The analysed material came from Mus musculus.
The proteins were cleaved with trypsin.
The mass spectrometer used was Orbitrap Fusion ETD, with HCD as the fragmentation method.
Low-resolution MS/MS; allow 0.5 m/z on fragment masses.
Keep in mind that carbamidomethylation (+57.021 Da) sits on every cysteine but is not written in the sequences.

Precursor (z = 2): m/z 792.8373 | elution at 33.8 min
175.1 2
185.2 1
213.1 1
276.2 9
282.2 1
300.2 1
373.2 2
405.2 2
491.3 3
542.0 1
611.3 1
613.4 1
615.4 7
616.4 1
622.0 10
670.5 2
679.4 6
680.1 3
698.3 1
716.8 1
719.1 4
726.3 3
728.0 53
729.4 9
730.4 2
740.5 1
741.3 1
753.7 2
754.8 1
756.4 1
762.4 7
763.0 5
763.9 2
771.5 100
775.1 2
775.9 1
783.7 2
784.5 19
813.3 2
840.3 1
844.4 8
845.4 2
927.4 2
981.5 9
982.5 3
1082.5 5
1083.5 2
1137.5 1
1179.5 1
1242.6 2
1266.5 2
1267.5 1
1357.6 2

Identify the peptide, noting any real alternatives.
[+43.0058]-SPDCTHDNPLETR (prob. 85%); or other (prob. 15%)

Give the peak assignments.
728.0 -> y12 2+ | 622.0 -> y10 2+ | 981.5 -> y8 | 729.4 -> y6 | 276.2 -> y2 | 844.4 -> y7 | 615.4 -> y5 | 679.4 -> y11 2+ | 1082.5 -> y9 | 982.5 -> y8 iso1 | 491.3 -> y8 2+ | 730.4 -> y6 iso1 | 1083.5 -> y9 iso1 | 175.1 -> y1 | 1357.6 -> y11 | 405.2 -> y3 | 845.4 -> y7 iso1 | 616.4 -> y5 iso1